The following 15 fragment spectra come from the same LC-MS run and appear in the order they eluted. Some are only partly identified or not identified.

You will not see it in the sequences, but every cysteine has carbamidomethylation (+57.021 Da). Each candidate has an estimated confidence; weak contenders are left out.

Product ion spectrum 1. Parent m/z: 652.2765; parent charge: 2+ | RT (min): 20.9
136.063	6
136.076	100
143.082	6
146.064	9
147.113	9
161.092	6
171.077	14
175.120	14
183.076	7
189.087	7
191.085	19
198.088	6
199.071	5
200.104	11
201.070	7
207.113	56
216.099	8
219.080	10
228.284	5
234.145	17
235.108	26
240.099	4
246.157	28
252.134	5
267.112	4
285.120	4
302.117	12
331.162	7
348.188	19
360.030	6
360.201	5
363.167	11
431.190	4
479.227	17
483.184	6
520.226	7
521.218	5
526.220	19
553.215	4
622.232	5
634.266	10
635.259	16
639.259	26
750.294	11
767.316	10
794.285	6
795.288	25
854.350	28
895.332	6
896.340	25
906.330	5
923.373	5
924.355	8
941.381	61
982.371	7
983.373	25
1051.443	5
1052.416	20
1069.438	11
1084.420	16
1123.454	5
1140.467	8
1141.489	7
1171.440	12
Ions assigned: 147.113 [y1 +K] | 234.145 [y2 +S] | 348.188 [y3 +N] | 479.227 [y4 +M] | 639.259 [y5 +C] | 767.316 [y6 +Q] | 854.350 [y7 +S] | 941.381 [y8 +S] | 1069.438 [y9 +Q] | 1140.467 [y10 +A] | 235.108 [b2 +YA] | 363.167 [b3 +Q] | 331.162 [y3-NH3] | 622.232 [y5-NH3] | 750.294 [y6-NH3] | 923.373 [y8-H2O] | 924.355 [y8-NH3] | 1052.416 [y9-NH3] | 526.220 [y9-H2O++] | 1123.454 [y10-NH3] | 207.113 [a2] | 198.088 [int. QS-H2O] | 200.104 [int. AQ] | 216.099 [int. QS] | 431.190 [int. QSSQ] | 136.076 [imm(Y)]
Top hit: YAQSSQCMNSK [99%]
Explained intensity: 58%
Source protein: Protein MEMO1 (A0A8R2AJF4)

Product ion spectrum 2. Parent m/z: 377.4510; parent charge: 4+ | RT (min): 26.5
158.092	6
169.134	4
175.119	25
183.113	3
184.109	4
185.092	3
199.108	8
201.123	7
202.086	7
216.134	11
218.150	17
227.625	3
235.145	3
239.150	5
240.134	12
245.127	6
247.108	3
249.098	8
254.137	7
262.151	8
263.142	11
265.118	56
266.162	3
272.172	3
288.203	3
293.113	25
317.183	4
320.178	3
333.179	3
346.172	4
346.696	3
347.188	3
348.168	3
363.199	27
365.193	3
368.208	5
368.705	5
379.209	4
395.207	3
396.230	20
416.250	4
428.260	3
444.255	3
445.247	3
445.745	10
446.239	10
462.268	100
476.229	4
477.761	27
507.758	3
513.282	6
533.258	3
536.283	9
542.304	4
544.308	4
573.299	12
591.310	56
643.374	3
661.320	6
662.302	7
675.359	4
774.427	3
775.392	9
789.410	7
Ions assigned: 175.119 [y1 +R] | 536.283 [y4 +PYT] | 346.696 [y5++ +R] | 396.230 [y6++ +V] | 477.761 [y7++ +Y] | 513.282 [y8++ +A] | 266.162 [b2 +HK] | 395.207 [b3 +E] | 158.092 [y1-NH3] | 675.359 [y5-NH3] | 774.427 [y6-NH3]
Top hit: HKESAYVRPYTR [99%]
Explained intensity: 17%

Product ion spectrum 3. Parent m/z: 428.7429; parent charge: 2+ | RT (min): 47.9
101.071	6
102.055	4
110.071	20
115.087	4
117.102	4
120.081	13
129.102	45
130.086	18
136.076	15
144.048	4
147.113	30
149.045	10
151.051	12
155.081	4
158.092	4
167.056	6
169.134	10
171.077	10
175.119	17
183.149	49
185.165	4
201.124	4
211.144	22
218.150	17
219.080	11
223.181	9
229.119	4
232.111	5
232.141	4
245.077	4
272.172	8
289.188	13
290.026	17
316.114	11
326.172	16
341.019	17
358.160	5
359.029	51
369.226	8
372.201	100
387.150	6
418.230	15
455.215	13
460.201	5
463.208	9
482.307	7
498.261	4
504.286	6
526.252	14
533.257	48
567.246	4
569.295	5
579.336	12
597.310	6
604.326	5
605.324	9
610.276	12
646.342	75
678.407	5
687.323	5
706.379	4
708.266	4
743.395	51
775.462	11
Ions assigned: 147.113 [y1 +K] | 218.150 [y2 +A] | 289.188 [y3 +A] | 418.230 [y4 +E] | 533.257 [y5 +D] | 646.342 [y6 +L] | 743.395 [y7 +P] | 372.201 [y7++] | 211.144 [b2 +LP] | 129.102 [y1-H2O] | 130.086 [y1-NH3] | 201.124 [y2-NH3] | 183.149 [a2] | 229.119 [int. LD] | 245.077 [int. DE] | 316.114 [int. DEA] | 326.172 [int. PLD] | 358.160 [int. LDE] | 387.150 [int. DEAA] | 455.215 [int. PLDE] | 526.252 [int. PLDEA] | 102.055 [imm(E)]
Top hit: LPLDEAAK [99%]
Explained intensity: 59%

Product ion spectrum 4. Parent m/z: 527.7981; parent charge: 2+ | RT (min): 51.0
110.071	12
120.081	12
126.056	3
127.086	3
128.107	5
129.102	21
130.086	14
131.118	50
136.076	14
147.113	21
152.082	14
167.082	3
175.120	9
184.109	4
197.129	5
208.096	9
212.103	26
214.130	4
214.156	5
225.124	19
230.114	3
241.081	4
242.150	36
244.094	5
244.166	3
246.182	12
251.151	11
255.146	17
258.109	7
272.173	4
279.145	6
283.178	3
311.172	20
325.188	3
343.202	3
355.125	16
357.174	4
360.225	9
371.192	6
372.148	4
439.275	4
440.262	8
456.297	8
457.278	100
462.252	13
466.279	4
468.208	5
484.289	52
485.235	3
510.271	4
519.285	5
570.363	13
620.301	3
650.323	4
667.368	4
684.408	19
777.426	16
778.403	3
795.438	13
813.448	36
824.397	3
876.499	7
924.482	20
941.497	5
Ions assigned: 147.113 [y1 +K] | 246.182 [y2 +V] | 360.225 [y3 +N] | 457.278 [y4 +P] | 570.363 [y5 +L] | 684.408 [y6 +N] | 813.448 [y7 +E] | 242.150 [b2 +LQ] | 371.192 [b3 +E] | 485.235 [b4 +N] | 129.102 [y1-H2O] | 130.086 [y1-NH3] | 795.438 [y7-H2O] | 924.482 [y8-NH3] | 462.252 [y8-H2O++] | 225.124 [b2-NH3] | 468.208 [b4-NH3] | 214.156 [a2] | 343.202 [a3] | 519.285 [parent-NH3++] | 184.109 [int. PN-CO] | 212.103 [int. PN] | 230.114 [int. QE-CO] | 244.094 [int. EN] | 258.109 [int. QE] | 311.172 [int. PNV] | 325.188 [int. NLP] | 357.174 [int. ENL]
Top hit: LQENLPNVK [99%]
Explained intensity: 57%
Source protein: Egg-specific protein (693022, Q17219)

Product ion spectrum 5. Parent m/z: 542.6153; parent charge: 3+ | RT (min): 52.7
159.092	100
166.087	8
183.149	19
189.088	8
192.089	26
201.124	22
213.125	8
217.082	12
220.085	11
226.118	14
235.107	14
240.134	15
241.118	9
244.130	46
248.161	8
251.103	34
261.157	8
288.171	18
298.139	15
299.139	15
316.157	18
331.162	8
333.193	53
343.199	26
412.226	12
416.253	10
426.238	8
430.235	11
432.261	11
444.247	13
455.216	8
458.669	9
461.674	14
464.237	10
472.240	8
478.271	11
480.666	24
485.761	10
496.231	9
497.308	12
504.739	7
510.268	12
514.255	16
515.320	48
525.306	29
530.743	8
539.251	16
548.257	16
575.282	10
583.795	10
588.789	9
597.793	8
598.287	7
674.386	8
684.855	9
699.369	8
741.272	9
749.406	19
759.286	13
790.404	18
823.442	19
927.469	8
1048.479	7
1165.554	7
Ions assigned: 333.193 [y2 +WK] | 432.261 [y3 +V] | 790.404 [y7] | 927.469 [y8 +H] | 464.237 [y8++] | 684.855 [y12++] | 472.240 [b4] | 699.369 [b6 +IN] | 504.739 [b9++ +HGD] | 548.257 [b10++ +S] | 597.793 [b11++ +V] | 240.134 [b2-H2O] | 241.118 [b2-NH3] | 455.216 [b4-NH3] | 496.231 [b9-NH3++] | 539.251 [b10-H2O++] | 588.789 [b11-H2O++] | 444.247 [a4] | 159.092 [imm(W)]
Top hit: KEVDINHGDSVVWK [99%]
Explained intensity: 33%
Source protein: Egg-specific protein (693022, Q17219)

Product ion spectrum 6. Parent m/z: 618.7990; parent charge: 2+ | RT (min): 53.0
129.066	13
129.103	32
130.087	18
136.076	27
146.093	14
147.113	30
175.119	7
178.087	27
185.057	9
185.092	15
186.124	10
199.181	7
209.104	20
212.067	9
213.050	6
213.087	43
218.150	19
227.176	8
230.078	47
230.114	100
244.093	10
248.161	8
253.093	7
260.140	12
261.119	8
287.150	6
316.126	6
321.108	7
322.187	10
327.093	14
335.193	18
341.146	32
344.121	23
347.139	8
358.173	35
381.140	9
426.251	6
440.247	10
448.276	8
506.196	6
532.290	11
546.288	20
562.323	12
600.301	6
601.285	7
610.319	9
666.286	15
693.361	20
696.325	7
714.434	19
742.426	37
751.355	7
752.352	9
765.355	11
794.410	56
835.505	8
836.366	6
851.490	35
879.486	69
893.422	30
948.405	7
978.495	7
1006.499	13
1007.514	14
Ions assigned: 147.113 [y1 +K] | 248.161 [y2 +T] | 335.193 [y3 +S] | 448.276 [y4 +L] | 562.323 [y5 +N] | 693.361 [y6 +M] | 794.410 [y7 +T] | 1007.514 [y9 +NV] | 230.078 [b2 +DN] | 344.121 [b3 +N] | 129.103 [y1-H2O] | 130.087 [y1-NH3] | 212.067 [b2-H2O] | 213.050 [b2-NH3] | 327.093 [b3-NH3] | 316.126 [a3] | 347.139 [int. TMN]
Top hit: DNNVTMNLSTK [99%]
Explained intensity: 29%

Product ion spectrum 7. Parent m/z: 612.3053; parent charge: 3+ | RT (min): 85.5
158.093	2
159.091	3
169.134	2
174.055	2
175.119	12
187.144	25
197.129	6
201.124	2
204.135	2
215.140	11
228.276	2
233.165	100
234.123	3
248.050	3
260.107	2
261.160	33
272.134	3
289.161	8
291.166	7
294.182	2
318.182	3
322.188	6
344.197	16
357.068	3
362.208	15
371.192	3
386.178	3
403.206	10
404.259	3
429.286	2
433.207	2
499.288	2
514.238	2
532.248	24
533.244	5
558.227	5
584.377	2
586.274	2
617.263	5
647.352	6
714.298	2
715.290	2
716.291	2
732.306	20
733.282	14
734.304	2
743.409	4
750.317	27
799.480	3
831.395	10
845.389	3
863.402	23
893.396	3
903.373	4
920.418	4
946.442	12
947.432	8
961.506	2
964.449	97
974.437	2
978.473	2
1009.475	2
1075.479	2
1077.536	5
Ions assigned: 204.135 [y2 +GK] | 291.166 [y3 +S] | 893.396 [y8] | 964.449 [y9 +A] | 499.288 [b5] | 743.409 [b7 +IM] | 946.442 [y9-H2O] | 947.432 [y9-NH3] | 1075.479 [y10-NH3] | 845.389 [y16-NH3++] | 371.192 [int. IADA]
Top hit: KIADAIMQACDDVISGK [90%]
Explained intensity: 24%

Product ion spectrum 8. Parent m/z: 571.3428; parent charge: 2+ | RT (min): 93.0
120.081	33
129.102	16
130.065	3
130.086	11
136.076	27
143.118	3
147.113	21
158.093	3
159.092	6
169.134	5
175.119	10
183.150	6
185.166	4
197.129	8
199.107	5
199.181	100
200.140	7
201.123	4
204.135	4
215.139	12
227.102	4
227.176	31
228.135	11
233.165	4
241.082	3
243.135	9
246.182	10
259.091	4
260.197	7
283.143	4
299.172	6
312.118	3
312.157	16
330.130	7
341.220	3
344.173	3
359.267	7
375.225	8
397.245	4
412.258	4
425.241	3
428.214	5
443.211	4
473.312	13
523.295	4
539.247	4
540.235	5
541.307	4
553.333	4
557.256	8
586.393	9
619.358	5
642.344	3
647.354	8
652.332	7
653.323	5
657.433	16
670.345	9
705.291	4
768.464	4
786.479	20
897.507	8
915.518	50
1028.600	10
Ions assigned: 147.113 [y1 +K] | 246.182 [y2 +V] | 359.267 [y3 +I] | 473.312 [y4 +N] | 586.393 [y5 +L] | 657.433 [y6 +A] | 786.479 [y7 +E] | 915.518 [y8 +E] | 1028.600 [y9 +L] | 227.176 [b2 +LL] | 129.102 [y1-H2O] | 130.086 [y1-NH3] | 768.464 [y7-H2O] | 897.507 [y8-H2O] | 199.181 [a2] | 200.140 [int. LN-CO] | 215.139 [int. LE-CO] | 228.135 [int. LN] | 241.082 [int. EE-H2O] | 243.135 [int. LE] | 259.091 [int. EE] | 299.172 [int. ALN] | 312.118 [int. EEA-H2O] | 330.130 [int. EEA] | 341.220 [int. LNI] | 412.258 [int. ALNI] | 428.214 [int. EALN]
Top hit: LLEEALNIVK [99%]
Explained intensity: 62%

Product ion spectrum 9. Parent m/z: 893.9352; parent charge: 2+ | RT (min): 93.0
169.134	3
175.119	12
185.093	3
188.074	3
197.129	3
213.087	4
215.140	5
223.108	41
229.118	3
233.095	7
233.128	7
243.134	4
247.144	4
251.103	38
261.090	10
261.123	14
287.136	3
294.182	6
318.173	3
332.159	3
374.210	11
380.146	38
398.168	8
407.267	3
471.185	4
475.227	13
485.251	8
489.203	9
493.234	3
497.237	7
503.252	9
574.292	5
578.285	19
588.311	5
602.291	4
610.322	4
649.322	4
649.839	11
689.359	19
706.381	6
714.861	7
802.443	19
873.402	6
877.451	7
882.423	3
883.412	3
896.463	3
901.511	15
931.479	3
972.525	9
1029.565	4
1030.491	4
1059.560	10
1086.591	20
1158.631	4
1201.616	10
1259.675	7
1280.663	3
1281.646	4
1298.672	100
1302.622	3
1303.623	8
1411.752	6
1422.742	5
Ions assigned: 175.119 [y1 +R] | 485.251 [y3 +FY] | 882.423 [y7] | 1302.622 [b11] | 332.159 [a3]
Top hit: LMDRELFGPQDFYR [55%]; else YPARRSHTAMNYYR isolated at M+1 [10%]

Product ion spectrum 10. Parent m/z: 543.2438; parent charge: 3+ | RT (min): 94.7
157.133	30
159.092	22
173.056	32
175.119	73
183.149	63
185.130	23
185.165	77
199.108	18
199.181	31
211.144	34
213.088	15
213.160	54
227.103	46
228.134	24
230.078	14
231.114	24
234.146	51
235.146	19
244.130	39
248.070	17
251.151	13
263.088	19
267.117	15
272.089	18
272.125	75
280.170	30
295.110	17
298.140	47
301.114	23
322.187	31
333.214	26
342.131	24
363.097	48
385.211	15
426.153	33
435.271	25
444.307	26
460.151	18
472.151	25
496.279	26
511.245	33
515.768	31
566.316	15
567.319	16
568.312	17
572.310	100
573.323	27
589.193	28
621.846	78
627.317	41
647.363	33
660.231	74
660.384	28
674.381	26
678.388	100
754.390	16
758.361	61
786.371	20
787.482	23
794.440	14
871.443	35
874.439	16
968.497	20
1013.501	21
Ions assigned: 234.146 [y2 +SK] | 333.214 [y3 +V] | 496.279 [y4 +Y] | 627.317 [y5 +M] | 758.361 [y6 +M] | 871.443 [y7 +L] | 968.497 [y8 +P] | 248.070 [b2 +SC] | 363.097 [b3 +D] | 460.151 [b4 +P] | 589.193 [b5 +E] | 660.231 [b6 +A] | 298.140 [int. PEA] | 342.131 [int. DPE] | 426.153 [int. MMY]
Top hit: SCDPEAPLMMYVSK [99%]
Explained intensity: 26%

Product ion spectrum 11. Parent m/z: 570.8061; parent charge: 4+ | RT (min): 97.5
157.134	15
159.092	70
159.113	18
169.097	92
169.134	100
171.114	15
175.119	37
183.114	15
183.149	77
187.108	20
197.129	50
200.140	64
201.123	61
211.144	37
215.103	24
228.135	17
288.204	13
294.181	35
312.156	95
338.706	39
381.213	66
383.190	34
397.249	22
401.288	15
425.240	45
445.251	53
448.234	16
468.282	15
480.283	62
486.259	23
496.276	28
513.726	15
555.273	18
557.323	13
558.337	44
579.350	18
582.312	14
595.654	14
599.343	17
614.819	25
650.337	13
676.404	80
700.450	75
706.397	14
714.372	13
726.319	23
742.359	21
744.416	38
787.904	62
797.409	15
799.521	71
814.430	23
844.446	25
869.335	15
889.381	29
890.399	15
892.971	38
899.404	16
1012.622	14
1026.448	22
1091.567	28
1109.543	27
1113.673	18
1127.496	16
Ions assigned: 294.181 [y2 +FK] | 381.213 [y3 +S] | 480.283 [y4 +V] | 579.350 [y5 +V] | 676.404 [y6 +P] | 338.706 [y6++] | 1091.567 [y10] | 614.819 [y11++ +H] | 650.337 [y12++ +A] | 714.372 [y13++ +Q] | 787.904 [y14++ +F] | 844.446 [y15++ +I] | 892.971 [y16++ +P] | 595.654 [y16+++] | 169.097 [b2 +AP] | 383.190 [b4 +VD] | 496.276 [b5 +L] | 468.282 [a5] | 312.156 [int. PVD] | 425.240 [int. PVDL]
Top hit: APVDLPIFQAHGDKDPVVSFK [99%]
Explained intensity: 38%
Source protein: palmitoyl-protein hydrolase (692950, Q2F5Q1)

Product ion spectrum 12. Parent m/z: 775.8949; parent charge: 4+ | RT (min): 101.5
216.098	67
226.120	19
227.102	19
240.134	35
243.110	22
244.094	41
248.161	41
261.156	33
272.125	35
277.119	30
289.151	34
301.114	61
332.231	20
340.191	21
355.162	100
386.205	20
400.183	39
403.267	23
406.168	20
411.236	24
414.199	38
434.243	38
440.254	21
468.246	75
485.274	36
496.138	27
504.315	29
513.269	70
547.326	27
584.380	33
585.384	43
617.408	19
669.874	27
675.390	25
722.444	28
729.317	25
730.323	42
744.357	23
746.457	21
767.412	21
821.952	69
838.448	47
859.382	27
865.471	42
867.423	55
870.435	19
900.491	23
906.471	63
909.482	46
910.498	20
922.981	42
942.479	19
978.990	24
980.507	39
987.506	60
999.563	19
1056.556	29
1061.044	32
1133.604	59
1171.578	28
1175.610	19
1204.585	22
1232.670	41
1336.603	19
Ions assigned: 332.231 [y3 +GKK] | 403.267 [y4 +A] | 504.315 [y5 +T] | 906.471 [y8 +CEL] | 1133.604 [y10 +NI] | 1232.670 [y11 +V] | 821.952 [y15++] | 865.471 [y16++ +S] | 922.981 [y17++ +D] | 987.506 [y18++ +E] | 1061.044 [y19++ +F] | 272.125 [b3 +VGD] | 400.183 [b4 +Q] | 513.269 [b5 +L] | 867.423 [b9] | 980.507 [b10 +L] | 978.990 [y18-NH3++] | 485.274 [a5] | 240.134 [int. PAA] | 301.114 [int. GDQ] | 355.162 [int. PAAD] | 411.236 [int. PANK] | 414.199 [int. GDQL] | 468.246 [int. PAADL]
Top hit: VGDQLPAADLFEDSPANKVNICELTAGKK [99%]
Explained intensity: 50%
Source protein: Peroxiredoxin-5 (732921, Q1HQ45)

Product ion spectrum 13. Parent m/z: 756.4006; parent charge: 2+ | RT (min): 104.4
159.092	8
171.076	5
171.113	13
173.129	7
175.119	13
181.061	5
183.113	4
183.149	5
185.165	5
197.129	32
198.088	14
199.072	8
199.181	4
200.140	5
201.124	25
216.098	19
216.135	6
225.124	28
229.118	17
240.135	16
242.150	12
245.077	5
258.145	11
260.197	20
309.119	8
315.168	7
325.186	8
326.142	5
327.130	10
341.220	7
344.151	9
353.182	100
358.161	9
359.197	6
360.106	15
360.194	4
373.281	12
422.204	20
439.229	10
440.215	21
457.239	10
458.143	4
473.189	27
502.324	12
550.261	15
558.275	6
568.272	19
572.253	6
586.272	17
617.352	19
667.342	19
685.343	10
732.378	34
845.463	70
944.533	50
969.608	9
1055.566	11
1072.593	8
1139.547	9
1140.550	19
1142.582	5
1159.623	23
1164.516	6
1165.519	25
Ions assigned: 260.197 [y2 +IK] | 373.281 [y3 +L] | 502.324 [y4 +E] | 617.352 [y5 +D] | 732.378 [y6 +D] | 845.463 [y7 +L] | 944.533 [y8 +V] | 1072.593 [y9 +Q] | 1159.623 [y10 +S] | 225.124 [b2 +[-17.0265]-QL] | 353.182 [b3 +Q] | 440.215 [b4 +S] | 568.272 [b5 +Q] | 667.342 [b6 +V] | 1055.566 [y9-NH3] | 422.204 [b4-H2O] | 550.261 [b5-H2O] | 197.129 [a2] | 325.186 [a3] | 198.088 [int. QS-H2O] | 201.124 [int. LD-CO] | 216.098 [int. QS] | 229.118 [int. LD] | 242.150 [int. LQ] | 245.077 [int. DE] | 315.168 [int. SQV] | 341.220 [int. QVL] | 358.161 [int. DEL] | 360.106 [int. DDE] | 457.239 [int. LQSQ] | 473.189 [int. LDDE]
Top hit: [-17.0265]-QLQSQVLDDELIK [99%]
Explained intensity: 71%

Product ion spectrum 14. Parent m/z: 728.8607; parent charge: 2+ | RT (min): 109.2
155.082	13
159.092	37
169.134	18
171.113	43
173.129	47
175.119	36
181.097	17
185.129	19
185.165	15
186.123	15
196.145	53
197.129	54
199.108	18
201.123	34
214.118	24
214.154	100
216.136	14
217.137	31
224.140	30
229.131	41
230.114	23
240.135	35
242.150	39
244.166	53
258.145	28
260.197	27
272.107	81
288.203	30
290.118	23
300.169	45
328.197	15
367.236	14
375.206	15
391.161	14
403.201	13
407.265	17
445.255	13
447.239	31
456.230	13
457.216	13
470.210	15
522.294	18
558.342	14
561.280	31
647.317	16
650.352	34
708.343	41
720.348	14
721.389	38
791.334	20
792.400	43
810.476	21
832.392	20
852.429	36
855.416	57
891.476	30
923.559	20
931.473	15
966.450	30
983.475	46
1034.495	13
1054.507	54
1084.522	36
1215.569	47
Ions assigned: 260.197 [y2 +IK] | 407.265 [y3 +F] | 522.294 [y4 +D] | 650.352 [y6 +GA] | 721.389 [y7 +A] | 852.429 [y8 +M] | 983.475 [y9 +M] | 1054.507 [y10 +A] | 290.118 [b3 +ASM] | 403.201 [b4 +I] | 966.450 [y9-NH3] | 272.107 [b3-H2O] | 456.230 [b5-H2O] | 375.206 [a4] | 720.348 [parent-NH3++] | 391.161 [int. GADF]
Top hit: ASMIAMMAGADFIK [90%]
Explained intensity: 25%
Source protein: deoxyribose-phosphate aldolase (A0A8R2AQK8)

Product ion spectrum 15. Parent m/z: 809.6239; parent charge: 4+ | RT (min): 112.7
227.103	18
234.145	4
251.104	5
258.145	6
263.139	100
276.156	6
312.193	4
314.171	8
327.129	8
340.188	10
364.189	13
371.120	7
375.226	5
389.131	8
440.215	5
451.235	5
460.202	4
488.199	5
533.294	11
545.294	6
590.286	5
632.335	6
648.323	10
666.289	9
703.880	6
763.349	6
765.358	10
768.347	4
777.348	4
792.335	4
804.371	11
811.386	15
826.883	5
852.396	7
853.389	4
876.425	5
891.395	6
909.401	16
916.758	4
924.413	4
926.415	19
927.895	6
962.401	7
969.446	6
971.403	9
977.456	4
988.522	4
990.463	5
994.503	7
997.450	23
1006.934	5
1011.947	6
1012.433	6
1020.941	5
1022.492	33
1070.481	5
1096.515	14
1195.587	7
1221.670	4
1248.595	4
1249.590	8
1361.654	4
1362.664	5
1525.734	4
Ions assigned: 234.145 [y2 +SK] | 545.294 [y5 +PVD] | 632.335 [y6 +S] | 804.371 [y8 +GD] | 990.463 [y9 +W] | 1249.590 [y12 +TGT] | 314.171 [b3 +VVD]
Top hit: VVDLSASFEGSQDQNYVFTGTWGDSPVDSK [60%]

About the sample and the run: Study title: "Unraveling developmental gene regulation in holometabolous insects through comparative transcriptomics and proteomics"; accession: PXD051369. The sample was obtained from Bombyx mori. Proteins were subjected to digestion with trypsin. Fragmentation by HCD; spectra measured on Orbitrap Exploris 480.